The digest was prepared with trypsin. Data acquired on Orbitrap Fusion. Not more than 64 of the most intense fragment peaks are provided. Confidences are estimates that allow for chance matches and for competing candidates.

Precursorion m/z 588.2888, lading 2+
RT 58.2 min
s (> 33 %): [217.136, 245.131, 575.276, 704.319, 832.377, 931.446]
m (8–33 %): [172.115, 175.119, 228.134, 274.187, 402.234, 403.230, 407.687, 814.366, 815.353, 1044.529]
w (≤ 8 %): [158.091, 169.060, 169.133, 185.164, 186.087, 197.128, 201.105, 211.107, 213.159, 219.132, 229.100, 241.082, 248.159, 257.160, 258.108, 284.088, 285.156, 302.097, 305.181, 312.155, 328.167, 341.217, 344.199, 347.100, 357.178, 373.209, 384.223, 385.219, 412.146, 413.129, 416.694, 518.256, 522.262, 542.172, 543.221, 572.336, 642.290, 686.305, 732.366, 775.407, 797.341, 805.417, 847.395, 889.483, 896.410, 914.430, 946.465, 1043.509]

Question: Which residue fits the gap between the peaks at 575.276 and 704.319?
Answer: The distance between the peaks is 129.043, which fits the residue mass of glutamate (E), 129.043.

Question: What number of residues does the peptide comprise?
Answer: 10 residues in total.

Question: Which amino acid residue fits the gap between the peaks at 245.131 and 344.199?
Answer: The gap comes to 99.068. The residue that fits is valine (V), residue mass 99.068.

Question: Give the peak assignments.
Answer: 175.119 y1, 274.187 y2, 403.230 y3, 518.256 y4, 575.276 y5, 704.319 y6, 832.377 y7, 416.694 y7++, 931.446 y8, 1044.529 y9, 245.131 b2, 344.199 b3, 158.091 y1-NH3, 257.160 y2-NH3, 385.219 y3-H2O, 686.305 y6-H2O, 814.366 y7-H2O, 815.353 y7-NH3, 407.687 y7-H2O++, 217.136 a2, 185.164 internal LV-CO, 213.159 internal LV, 228.134 internal VQ, 258.108 internal QE, 284.088 internal EGD-H2O, 302.097 internal EGD, 341.217 internal LVQ, 357.178 internal VQE

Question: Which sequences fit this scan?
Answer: MLVQEGDEVR
Estimated confidence: very strong
Runners-up: none

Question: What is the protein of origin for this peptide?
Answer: Na(+)-translocating NADH-quinone reductase subunit A (nqrA, Q5LLJ1, Ruegeria pomeroyi), residues 45 to 54.

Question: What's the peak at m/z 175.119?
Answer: Ion y1 is the peak at m/z 175.119: the last residue (R), charge 1+.

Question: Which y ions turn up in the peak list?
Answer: y1, y2, y3, y4, y5, y6, y7, y8 and y9.

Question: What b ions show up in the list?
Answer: b2 and b3.